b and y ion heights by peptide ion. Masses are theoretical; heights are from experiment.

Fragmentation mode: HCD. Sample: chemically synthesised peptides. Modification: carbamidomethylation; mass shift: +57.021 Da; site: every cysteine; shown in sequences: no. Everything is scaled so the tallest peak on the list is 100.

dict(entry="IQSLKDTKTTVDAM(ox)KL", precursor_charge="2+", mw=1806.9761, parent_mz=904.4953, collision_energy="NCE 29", mass=[242.150, 260.197, 329.182, 407.232, 478.269, 593.296, 683.866, 685.388, 740.408, 774.901, 783.924, 838.948, 847.953, 894.460, 914.531, 1123.603, 1215.694, 1238.630, 1330.721, 1366.725, 1401.758, 1548.794, 1566.841], rel_int=[66, 76, 62, 32, 62, 50, 18, 36, 19, 21, 36, 100, 51, 21, 25, 31, 40, 36, 44, 46, 31, 26, 20], assignment=["b2", "y2", "b3", "y3", "y4", "y5", "y12^2", "b6", "y13^2", "b14^2", "y14^2", "b15^2", "y15^2", "y8", "b8", "y10", "b11", "y11", "b12", "y12", "b13", "b14", "y14"])

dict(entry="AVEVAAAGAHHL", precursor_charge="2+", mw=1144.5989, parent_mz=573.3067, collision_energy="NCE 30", mass=[132.102, 171.113, 269.161, 300.155, 303.161, 338.680, 374.198, 399.224, 406.220, 423.733, 470.261, 477.257, 488.254, 507.759, 534.278, 537.788, 541.298, 605.315, 612.335, 669.357, 676.353, 740.394, 747.390, 846.458, 877.453, 975.501], rel_int=[2, 76, 17, 100, 2, 4, 8, 31, 16, 8, 17, 6, 24, 2, 42, 5, 10, 46, 4, 1, 64, 1, 90, 35, 1, 29], assignment=["y1", "b2", "y2", "b3", "y6^2", "y7^2", "y8^2", "b4", "y3", "y9^2", "b5", "y4", "y10^2", "b11^2", "y5", "y11^2", "b6", "y6", "b7", "b8", "y7", "b9", "y8", "y9", "b10", "y10"])

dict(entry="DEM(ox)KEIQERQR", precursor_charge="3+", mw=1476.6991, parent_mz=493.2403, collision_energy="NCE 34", mass=[175.119, 230.143, 245.077, 303.178, 358.694, 392.112, 415.236, 479.757, 543.804, 617.322, 649.250, 681.843], rel_int=[10, 8, 26, 4, 6, 6, 38, 74, 100, 40, 3, 2], assignment=["y1", "y3^2", "b2", "y2", "y5^2", "b3", "y6^2", "y7^2", "y8^2", "y9^2", "b5", "y10^2"])

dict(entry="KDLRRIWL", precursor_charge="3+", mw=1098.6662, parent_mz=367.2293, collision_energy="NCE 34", mass=[132.102, 244.129, 318.181, 335.211, 357.213, 372.237, 391.753, 428.779, 484.793, 486.293, 513.314, 587.366, 743.468, 782.500], rel_int=[12, 2, 11, 2, 1, 74, 2, 92, 1, 100, 1, 2, 1, 1], assignment=["y1", "b2", "y2", "b5^2", "b3", "y5^2", "b6^2", "y6^2", "b7^2", "y7^2", "b4", "y4", "y5", "b6"])

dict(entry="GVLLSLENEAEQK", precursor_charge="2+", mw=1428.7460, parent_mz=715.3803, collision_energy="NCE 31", mass=[147.113, 157.097, 270.181, 275.171, 383.265, 404.214, 470.297, 475.251, 637.335, 712.424, 718.337, 847.379, 960.463, 1047.495, 1160.579], rel_int=[45, 24, 100, 11, 12, 12, 10, 11, 7, 7, 21, 35, 37, 100, 40], assignment=["y1", "b2", "b3", "y2", "b4", "y3", "b5", "y4", "y11^2", "b7", "y6", "y7", "y8", "y9", "y10"])

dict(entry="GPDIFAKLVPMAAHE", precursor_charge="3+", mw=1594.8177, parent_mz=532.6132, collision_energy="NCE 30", mass=[148.060, 155.081, 270.108, 285.119, 328.147, 356.156, 377.681, 383.193, 421.742, 427.194, 471.276, 498.271, 530.261, 533.789, 558.234, 601.298, 607.324, 655.287, 663.866, 721.379, 729.393, 754.355, 842.477, 867.439, 941.545, 995.534], rel_int=[6, 8, 24, 29, 52, 9, 2, 6, 3, 14, 2, 3, 3, 4, 14, 5, 12, 100, 5, 12, 9, 6, 31, 5, 11, 1], assignment=["y1", "b2", "b3", "y2", "y6^2", "y3", "y7^2", "b4", "b8^2", "y4", "b9^2", "y9^2", "b5", "y10^2", "y5", "b6", "y11^2", "y6", "y12^2", "y13^2", "b7", "y7", "b8", "y8", "b9", "y9"])

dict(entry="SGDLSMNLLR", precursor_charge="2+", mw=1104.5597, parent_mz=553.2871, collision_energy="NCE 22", mass=[145.061, 175.119, 260.088, 288.203, 367.205, 373.172, 401.287, 423.747, 460.204, 481.260, 509.771, 515.330, 591.244, 646.370, 705.287, 733.403, 846.487, 931.455, 961.514, 1018.535], rel_int=[9, 14, 72, 14, 1, 27, 6, 6, 16, 8, 3, 24, 3, 41, 1, 100, 19, 3, 7, 1], assignment=["b2", "y1", "b3", "y2", "y6^2", "b4", "y3", "y7^2", "b5", "y8^2", "y9^2", "y4", "b6", "y5", "b7", "y6", "y7", "b9", "y8", "y9"])

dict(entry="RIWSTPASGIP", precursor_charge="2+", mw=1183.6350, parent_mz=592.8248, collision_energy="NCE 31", mass=[116.071, 229.155, 371.206, 406.724, 444.245, 450.240, 456.272, 478.751, 535.293, 541.298, 543.304, 644.352, 812.441, 899.473, 956.495, 1069.579], rel_int=[80, 7, 3, 4, 1, 1, 2, 4, 1, 1, 1, 17, 5, 5, 100, 55], assignment=["y1", "y2", "b6^2", "b7^2", "y5", "b8^2", "b3", "b9^2", "b10^2", "y6", "b4", "b5", "b7", "b8", "b9", "b10"])

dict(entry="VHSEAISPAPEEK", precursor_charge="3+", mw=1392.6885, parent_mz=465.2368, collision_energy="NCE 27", mass=[147.113, 237.135, 251.629, 262.627, 276.155, 287.148, 319.169, 324.167, 335.674, 362.685, 379.190, 405.198, 411.211, 446.730, 502.251, 524.246, 573.288, 579.288, 637.330, 647.817, 670.341, 724.362, 757.373, 870.457, 892.452, 941.494], rel_int=[3, 18, 7, 1, 15, 2, 2, 4, 82, 21, 28, 2, 2, 1, 100, 92, 28, 1, 55, 1, 100, 16, 28, 1, 1, 1], assignment=["y1", "b2", "y4^2", "b5^2", "y2", "y5^2", "b6^2", "b3", "y6^2", "b7^2", "y7^2", "y3", "b8^2", "b9^2", "y4", "b5", "y5", "y11^2", "b6", "y12^2", "y6", "b7", "y7", "y8", "b9", "y9"])

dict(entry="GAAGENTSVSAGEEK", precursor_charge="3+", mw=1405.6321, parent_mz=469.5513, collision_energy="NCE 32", mass=[129.066, 147.113, 200.103, 620.289, 719.357, 806.389, 907.437, 1131.491], rel_int=[100, 48, 24, 47, 27, 47, 45, 28], assignment=["b2", "y1", "b3", "y6", "y7", "y8", "y9", "b13"])